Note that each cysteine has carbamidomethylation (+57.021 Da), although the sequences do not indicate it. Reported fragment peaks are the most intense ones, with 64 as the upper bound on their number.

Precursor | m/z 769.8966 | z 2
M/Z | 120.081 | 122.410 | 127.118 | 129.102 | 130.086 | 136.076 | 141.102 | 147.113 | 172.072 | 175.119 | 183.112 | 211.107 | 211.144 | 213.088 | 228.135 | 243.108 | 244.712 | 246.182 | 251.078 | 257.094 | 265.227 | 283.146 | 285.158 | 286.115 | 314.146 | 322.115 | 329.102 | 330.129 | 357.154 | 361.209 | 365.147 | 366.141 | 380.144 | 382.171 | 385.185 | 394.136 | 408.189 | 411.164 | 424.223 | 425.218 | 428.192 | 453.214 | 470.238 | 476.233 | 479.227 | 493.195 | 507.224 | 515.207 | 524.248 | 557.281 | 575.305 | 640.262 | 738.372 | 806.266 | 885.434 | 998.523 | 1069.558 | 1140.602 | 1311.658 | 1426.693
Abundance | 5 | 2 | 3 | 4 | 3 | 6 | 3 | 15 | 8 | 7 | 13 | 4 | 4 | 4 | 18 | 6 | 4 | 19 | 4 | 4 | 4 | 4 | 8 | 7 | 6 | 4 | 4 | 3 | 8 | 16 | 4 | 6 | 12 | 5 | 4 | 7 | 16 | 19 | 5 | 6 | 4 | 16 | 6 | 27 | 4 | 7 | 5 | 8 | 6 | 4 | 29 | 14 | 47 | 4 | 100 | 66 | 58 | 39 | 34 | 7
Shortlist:
- INGNAAIFYVDDVK | 99%
Calculated mass: 1537.7777 Da
Precursor mass error: +0.6 ppm
Share of listed intensity explained: 76%
Bonds covered: 12 of 13
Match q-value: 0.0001
From protein: Nuclear RNA export factor 1 (LOC113495664, A0A7E5VQ76)
Species: Trichoplusia ni
Order taken from the database: I1-N2
Annotated peaks: 120.081 imm. F, 129.102 y1-18, 130.086 y1-17, 136.076 imm. Y, 147.113 y1, 172.072 int NG, 211.107 b2-17, 228.135 b2, 243.108 int GNA, 246.182 y2, 285.158 b3, 286.115 int NGN, 314.146 int GNAA, 330.129 int VDD, 357.154 int NGNA, 361.209 y3, 382.171 b4-17, 424.223 int IFY, 453.214 b5-17, 470.238 b5, 476.233 y4, 493.195 int YVDD, 524.248 b6-17, 575.305 y5, 738.372 y6, 885.434 y7, 998.523 y8, 1069.558 y9, 1140.602 y10, 1311.658 y12

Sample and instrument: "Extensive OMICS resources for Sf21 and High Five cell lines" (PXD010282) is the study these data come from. The study covers Spodoptera frugiperda and Trichoplusia ni. Sample details: strain: High Five; material: cells; extract: tryptic peptides, high pH reversed-phase prefractionated; method: MaxQuant Andromeda peak list, HCD FTMS. The digest was prepared with trypsin. Fragment peaks have been charge-reduced to 1+ wherever their charge could be determined.